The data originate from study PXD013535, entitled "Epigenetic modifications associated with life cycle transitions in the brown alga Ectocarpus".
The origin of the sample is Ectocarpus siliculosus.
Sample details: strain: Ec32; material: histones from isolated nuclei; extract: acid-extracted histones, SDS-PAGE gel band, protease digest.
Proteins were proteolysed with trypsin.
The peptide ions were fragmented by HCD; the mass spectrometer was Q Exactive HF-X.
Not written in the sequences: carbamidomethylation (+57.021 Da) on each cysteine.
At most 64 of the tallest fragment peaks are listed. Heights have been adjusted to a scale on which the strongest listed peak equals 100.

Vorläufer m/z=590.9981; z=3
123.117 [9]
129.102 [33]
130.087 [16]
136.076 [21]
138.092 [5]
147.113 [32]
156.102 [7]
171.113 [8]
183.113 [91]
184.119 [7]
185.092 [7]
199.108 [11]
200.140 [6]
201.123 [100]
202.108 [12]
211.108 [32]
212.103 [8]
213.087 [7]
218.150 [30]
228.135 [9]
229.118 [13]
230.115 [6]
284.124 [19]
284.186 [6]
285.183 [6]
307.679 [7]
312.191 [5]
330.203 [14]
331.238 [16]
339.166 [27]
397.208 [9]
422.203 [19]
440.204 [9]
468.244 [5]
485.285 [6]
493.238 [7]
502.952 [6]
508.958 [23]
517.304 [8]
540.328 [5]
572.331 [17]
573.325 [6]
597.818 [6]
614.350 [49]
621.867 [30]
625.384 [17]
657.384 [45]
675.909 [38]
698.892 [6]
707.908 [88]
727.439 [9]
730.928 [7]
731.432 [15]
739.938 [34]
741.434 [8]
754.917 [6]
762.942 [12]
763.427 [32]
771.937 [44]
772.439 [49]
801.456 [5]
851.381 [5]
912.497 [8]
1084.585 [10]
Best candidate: EVQTAVRLM[Oxidation]LPGELAK, probability 99%
Mods: oxidation on M9 | Calculated mass: 1769.9710 Da | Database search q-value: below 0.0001 | Source protein: Histone H2B (Esi_0037_0094, D7FWI8) | Protein positions: 85-100 | Protein's organism: Ectocarpus siliculosus
Peak assignments: y1-H2O = 129.102 | y1-NH3 = 130.087 | y1 = 147.113 | AV internal = 171.113 | y2-H2O = 200.140 | a2 = 201.123 | b2-H2O = 211.108 | QT-H2O internal = 212.103 | y2 = 218.150 | VQ internal = 228.135 | b2 = 229.118 | QT internal = 230.115 | PGE internal = 284.124 | y6++ = 307.679 | y3 = 331.238 | b3-H2O = 339.166 | LPGE internal = 397.208 | PGELA internal = 468.244 | y10++ = 572.331 | y6 = 614.350 | y11++ = 621.867 | y12-CH4SO++ = 625.384 | y12++ = 657.384 | y13-CH4SO++ = 675.909 | y13++ = 707.908 | y7 = 727.439 | y14-CH4SO++ = 739.938 | y14-NH3++ = 763.427 | y14++ = 771.937 | y14++ iso1 = 772.439